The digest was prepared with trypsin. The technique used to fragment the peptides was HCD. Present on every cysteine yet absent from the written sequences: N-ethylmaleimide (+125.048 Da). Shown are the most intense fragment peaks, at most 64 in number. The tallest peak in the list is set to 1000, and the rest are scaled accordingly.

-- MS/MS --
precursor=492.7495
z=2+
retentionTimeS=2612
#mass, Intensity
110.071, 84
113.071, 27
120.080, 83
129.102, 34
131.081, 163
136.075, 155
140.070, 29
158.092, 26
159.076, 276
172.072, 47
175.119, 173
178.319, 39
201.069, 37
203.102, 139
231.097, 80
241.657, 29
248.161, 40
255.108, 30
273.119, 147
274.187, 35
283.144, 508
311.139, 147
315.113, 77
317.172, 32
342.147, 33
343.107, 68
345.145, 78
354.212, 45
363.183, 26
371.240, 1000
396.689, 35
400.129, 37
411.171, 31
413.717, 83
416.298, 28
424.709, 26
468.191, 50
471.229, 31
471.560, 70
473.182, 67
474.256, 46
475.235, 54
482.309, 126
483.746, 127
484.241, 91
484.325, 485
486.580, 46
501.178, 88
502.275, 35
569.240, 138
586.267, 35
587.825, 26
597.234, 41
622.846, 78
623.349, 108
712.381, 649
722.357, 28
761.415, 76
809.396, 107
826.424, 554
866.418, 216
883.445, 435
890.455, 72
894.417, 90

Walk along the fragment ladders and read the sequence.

A precursor at m/z 492.7495 with charge 2+ means a neutral mass of 983.484 Da.

y ladder (C-terminus first), start = water + proton (19.018):
y1 175.119: +156.101 = R
y2 274.187: +99.068 = V
y3 371.240: +97.053 = P
y4 484.325: +113.085 = L/I
y5 712.381: +228.056 = C(+125.05)
y6 826.424: +114.043 = N
y7 883.445: +57.021 = G
What is left from the last y ion to MH+: 101.05 = T

b series, reading in from the N-terminus, initial value a proton (1.007):
b2 159.076: +158.069 = a gap that fits A + S, or G + T (order open)
b3 273.119: +114.043 = N
b4 501.178: +228.059 = C(+125.05)

The assignment is TGNCLPVR, and calculation gives its mass as 983.486 Da. The masses do not tell L from I, so that choice is not read from the ladders.

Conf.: 99%
Ion assignments: y1+ +R 175.12, y2+ +V 274.19, y3+ +P 371.24, y4+ +L 484.33, y5+ +C 712.38, y6+ +N 826.42, y6++ 413.72, y7+ +G 883.45, b2+ +TG 159.08, b3+ +N 273.12, b4+ +C 501.18, y1-NH3+ 158.09, y3-NH3+ 354.21, y6-NH3+ 809.40, y7-NH3+ 866.42, b3-H2O+ 255.11, b5-NH3+ 597.23, a2+ 131.08, a4+ 473.18, p-H2O++ 483.75, p-NH3++ 484.24, int. GN 172.07, int. NC-CO 315.11, int. CL 342.15, int. NC 343.11, int. GNC 400.13